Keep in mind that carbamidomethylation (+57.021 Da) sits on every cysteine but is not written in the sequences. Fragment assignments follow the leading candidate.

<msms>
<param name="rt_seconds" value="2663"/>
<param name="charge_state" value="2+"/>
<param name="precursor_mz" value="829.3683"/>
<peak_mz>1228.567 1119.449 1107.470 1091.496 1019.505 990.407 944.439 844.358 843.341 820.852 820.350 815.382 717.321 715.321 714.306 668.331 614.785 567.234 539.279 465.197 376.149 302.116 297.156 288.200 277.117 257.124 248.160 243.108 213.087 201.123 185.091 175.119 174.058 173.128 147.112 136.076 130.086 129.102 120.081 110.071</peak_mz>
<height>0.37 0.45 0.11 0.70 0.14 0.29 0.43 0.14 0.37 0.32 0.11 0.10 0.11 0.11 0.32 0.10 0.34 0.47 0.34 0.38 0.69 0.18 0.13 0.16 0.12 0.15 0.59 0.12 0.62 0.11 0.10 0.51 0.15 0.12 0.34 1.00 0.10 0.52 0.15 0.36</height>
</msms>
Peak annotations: 136.08 (Imm-Y), 1091.50 (y8), 248.16 (y2), 129.10 (y1-H2O), 567.23 (b4), 1119.45 (b8), 944.44 (y7), 843.34 (b6), 1228.57 (y9), 110.07 (Imm-H), 539.28 (y4), 614.79 (y9²⁺), 147.11 (y1), 820.85 (precursor-NH3²⁺), 714.31 (b5), 990.41 (b7), 302.12 (b2), 120.08 (Imm-F), 257.12 (internal QQ), 174.06 (b1), 277.12 (internal FE), 820.35 (precursor-H2O²⁺), 130.09 (y1-NH3), 668.33 (y5), 815.38 (y6)
Sequence: (+42.01)-MQQHFEFEYQTK (99%)
Modifications: acetylation on the N-terminus; Precursor mass error: -1.3 ppm; Backbone bonds with an ion: 10 of 11; Protein's organism: Homo sapiens

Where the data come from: Taxon: Homo sapiens. The peptides come from proteins digested with trypsin. Fragmentation type: HCD.